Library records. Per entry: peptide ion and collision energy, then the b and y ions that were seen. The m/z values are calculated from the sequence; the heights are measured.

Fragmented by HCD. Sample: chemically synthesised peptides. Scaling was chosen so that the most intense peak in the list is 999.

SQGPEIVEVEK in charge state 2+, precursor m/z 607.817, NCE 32
147.113=99 = y1
216.098=634 = b2
273.119=184 = b3
276.155=121 = y2
375.224=168 = y3
471.761=216 = y8++
499.215=6 = b5
500.271=23 = y9++
504.266=277 = y4
603.335=437 = y5
612.299=8 = b6
716.419=260 = y6
845.461=159 = y7
942.514=285 = y8
999.536=999 = y9

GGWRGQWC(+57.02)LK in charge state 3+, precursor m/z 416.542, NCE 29
115.050=352 = b2
147.113=427 = y1
260.197=405 = y2
420.228=437 = y3
457.231=67 = b4
474.248=605 = y7++
567.287=999 = y8++
595.798=165 = y9++
606.307=298 = y4
642.311=119 = b6
791.387=86 = y6

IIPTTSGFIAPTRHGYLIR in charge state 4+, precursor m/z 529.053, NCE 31
175.119=93 = y1
227.175=216 = b2
371.549=167 = y9+++
379.719=9 = y6++
395.228=83 = y10+++
401.287=29 = y3
508.293=42 = y8++
556.820=999 = y9++
563.646=9 = y15+++
592.338=602 = y10++
609.337=29 = b17+++
621.372=15 = y5
629.679=322 = y17+++
648.880=253 = y11++
722.415=123 = y12++
750.925=263 = y13++
758.431=43 = y6
794.441=361 = y14++
844.965=785 = y15++
895.489=539 = y16++

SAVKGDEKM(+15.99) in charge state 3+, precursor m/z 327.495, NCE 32
159.076=432 = b2
166.053=799 = y1
258.145=190 = b3
294.148=522 = y2
362.171=618 = y6++
411.705=90 = y7++
423.191=350 = y3
538.218=86 = y4
558.288=574 = b6
595.239=999 = y5
723.334=442 = y6

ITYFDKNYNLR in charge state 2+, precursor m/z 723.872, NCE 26
175.119=87 = y1
215.139=143 = b2
288.203=24 = y2
378.202=28 = b3
402.246=60 = y3
404.227=45 = y6++
461.741=52 = y7++
535.275=230 = y8++
565.309=67 = y4
616.807=999 = y9++
640.298=75 = b5
667.330=780 = y10++
679.352=277 = y5
768.393=42 = b6
807.447=290 = y6
882.436=27 = b7
922.474=397 = y7
1069.542=402 = y8
1232.606=294 = y9
1333.654=40 = y10

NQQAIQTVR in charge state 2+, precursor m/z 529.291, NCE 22
175.119=117 = y1
243.109=802 = b2
274.187=66 = y2
371.167=286 = b3
375.235=213 = y3
408.240=56 = y7++
442.204=287 = b4
472.270=152 = y8++
503.294=478 = y4
555.289=136 = b5
616.378=459 = y5
683.347=49 = b6
687.415=680 = y6
784.395=18 = b7
815.473=999 = y7
883.463=19 = b8
943.532=4 = y8

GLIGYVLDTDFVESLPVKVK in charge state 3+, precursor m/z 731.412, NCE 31
147.113=174 = y1
171.113=639 = b2
246.181=187 = y2
284.197=286 = b3
285.702=40 = y5++
341.218=280 = b4
374.276=228 = y3
473.345=29 = y4
499.816=31 = y9++
504.282=119 = b5
570.397=999 = y5
573.350=46 = y10++
603.350=63 = b6
630.864=25 = y11++
681.387=161 = y12++
683.481=117 = y6
716.434=20 = b7
738.901=204 = y13++
770.513=330 = y7
795.443=549 = y14++
844.977=334 = y15++
899.556=548 = y8
926.509=139 = y16++
955.019=443 = y17++
998.624=307 = y9
1011.562=78 = y18++
1145.693=175 = y10
1260.720=154 = y11
1361.767=139 = y12
1476.794=192 = y13
1589.879=87 = y14